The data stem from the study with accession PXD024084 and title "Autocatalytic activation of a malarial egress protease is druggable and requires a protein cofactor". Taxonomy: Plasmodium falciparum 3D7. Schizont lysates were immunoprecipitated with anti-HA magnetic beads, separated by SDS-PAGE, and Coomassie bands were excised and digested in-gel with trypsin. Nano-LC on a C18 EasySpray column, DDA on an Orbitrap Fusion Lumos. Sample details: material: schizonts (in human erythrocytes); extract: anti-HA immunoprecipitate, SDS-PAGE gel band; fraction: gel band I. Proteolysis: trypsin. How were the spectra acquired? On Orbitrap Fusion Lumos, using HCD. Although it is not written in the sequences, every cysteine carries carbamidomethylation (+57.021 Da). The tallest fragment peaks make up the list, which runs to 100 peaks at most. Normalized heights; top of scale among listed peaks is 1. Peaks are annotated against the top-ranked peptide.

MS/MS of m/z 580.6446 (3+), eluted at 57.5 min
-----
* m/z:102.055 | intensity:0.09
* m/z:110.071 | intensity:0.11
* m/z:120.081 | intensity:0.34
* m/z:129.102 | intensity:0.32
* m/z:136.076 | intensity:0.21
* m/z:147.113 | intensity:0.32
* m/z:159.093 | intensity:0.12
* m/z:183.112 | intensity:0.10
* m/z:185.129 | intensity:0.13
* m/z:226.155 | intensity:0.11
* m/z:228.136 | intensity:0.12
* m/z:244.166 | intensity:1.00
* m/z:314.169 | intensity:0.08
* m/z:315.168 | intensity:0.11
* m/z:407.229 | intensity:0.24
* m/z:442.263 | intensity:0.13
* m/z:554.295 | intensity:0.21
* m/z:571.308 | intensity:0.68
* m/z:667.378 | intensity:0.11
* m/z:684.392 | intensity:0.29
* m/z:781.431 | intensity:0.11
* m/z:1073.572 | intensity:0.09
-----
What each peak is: 147.113 y_1+, 244.166 y_2+, 407.229 y_3+, 554.295 y_4+, 667.378 y_5+, 781.431 y_6+, 442.263 b_4+, 571.308 b_5+, 684.392 b_6+, 129.102 y_1-H2O+, 226.155 y_2-H2O+, 185.129 int(LA), 228.136 int(NL), 314.169 int(ELA), 315.168 int(SNL), 102.055 imm(E), 120.081 imm(F), 136.076 imm(Y)
Possible identities:
* KELAEISTSNLFYPK, probability 0.99
PTMs: none
Calculated mass: 1738.9142 Da
Precursor mass error: -1.3 ppm
Intensity explained: 92%
Bonds covered: 9 of 14
Organism: Plasmodium falciparum
Measured neutral mass: 1738.912 Da